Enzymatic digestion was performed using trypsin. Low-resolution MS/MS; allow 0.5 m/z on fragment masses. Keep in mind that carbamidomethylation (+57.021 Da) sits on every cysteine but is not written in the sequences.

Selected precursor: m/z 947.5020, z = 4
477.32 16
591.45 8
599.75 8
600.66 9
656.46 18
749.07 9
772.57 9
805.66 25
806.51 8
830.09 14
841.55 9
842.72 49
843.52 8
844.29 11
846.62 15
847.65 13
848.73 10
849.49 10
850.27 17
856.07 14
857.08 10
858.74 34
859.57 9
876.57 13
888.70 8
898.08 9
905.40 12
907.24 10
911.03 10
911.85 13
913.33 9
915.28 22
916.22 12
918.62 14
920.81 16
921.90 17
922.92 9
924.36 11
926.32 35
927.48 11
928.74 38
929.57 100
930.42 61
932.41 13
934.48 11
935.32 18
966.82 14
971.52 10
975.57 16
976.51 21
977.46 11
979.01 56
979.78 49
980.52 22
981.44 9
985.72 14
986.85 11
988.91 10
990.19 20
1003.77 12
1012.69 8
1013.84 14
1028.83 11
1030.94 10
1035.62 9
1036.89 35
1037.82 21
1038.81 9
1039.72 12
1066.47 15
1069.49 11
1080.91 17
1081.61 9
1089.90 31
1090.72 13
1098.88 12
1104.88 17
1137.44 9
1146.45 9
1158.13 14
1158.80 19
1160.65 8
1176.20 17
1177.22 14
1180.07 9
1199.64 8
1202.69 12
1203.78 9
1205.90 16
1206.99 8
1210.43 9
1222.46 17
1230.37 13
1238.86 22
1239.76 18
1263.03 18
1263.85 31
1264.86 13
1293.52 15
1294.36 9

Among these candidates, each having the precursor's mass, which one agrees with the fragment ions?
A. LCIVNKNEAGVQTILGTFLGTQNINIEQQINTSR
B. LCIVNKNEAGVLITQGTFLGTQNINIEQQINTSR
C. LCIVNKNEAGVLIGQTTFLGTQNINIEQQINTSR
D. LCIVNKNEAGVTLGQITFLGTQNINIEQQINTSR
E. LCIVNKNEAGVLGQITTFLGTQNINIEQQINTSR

(E)

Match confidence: very high
Labelled peaks: y4 = 477.32; y7 = 846.62; y8 = 975.57; y10 = 1202.69; y15++ = 858.74; y19++ = 1089.90; y21++ = 1210.43; y22++ = 1238.86; b8 = 971.52; b14++ = 749.07; b19++ = 1036.89; y10 isotope = 1203.78